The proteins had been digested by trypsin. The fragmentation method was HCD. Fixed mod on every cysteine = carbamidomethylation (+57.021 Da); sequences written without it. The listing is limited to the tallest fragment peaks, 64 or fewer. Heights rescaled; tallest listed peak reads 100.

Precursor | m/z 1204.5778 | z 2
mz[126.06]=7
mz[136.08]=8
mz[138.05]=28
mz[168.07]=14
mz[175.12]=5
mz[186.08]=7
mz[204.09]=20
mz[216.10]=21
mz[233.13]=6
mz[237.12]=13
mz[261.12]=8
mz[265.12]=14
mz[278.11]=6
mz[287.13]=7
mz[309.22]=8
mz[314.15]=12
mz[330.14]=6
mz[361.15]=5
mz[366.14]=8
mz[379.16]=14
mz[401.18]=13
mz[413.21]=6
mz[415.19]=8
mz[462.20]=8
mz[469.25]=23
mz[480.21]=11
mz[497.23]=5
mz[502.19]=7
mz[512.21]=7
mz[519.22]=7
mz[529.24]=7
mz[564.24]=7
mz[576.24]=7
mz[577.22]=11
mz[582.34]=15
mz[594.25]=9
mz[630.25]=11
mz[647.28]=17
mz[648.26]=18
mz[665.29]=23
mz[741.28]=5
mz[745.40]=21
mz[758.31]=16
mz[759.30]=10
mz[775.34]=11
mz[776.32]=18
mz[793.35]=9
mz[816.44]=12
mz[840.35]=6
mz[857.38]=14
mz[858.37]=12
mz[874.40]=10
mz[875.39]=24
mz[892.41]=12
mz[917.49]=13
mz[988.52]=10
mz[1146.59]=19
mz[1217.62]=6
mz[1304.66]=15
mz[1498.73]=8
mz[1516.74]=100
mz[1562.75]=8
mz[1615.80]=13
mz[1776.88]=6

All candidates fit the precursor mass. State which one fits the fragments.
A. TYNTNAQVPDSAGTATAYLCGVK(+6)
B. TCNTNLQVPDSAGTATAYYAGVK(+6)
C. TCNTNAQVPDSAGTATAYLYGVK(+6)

Answer: A
b and y ions matched: 19 for A, 1 for B and 1 for C.

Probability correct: 99%
Peak annotations: 309.22 [y3 +GVK(+6)] | 469.25 [y4 +C] | 582.34 [y5 +L] | 745.40 [y6 +Y] | 816.44 [y7 +A] | 917.49 [y8 +T] | 988.52 [y9 +A] | 1146.59 [y11 +GT] | 1217.62 [y12 +A] | 1304.66 [y13 +S] | 1516.74 [y15 +PD] | 1615.80 [y16 +V] | 265.12 [b2 +TY] | 379.16 [b3 +N] | 480.21 [b4 +T] | 594.25 [b5 +N] | 665.29 [b6 +A] | 793.35 [b7 +Q] | 892.41 [b8 +V] | 1498.73 [y15-H2O] | 361.15 [b3-H2O] | 462.20 [b4-H2O] | 576.24 [b5-H2O] | 577.22 [b5-NH3] | 647.28 [b6-H2O] | 648.26 [b6-NH3] | 775.34 [b7-H2O] | 776.32 [b7-NH3] | 874.40 [b8-H2O] | 875.39 [b8-NH3] | 237.12 [a2] | 216.10 [int. NT] | 278.11 [int. YN] | 287.13 [int. TNA] | 314.15 [int. NAQ] | 330.14 [int. NTN] | 401.18 [int. NTNA] | 413.21 [int. NAQV] | 415.19 [int. TNAQ] | 136.08 [imm(Y)]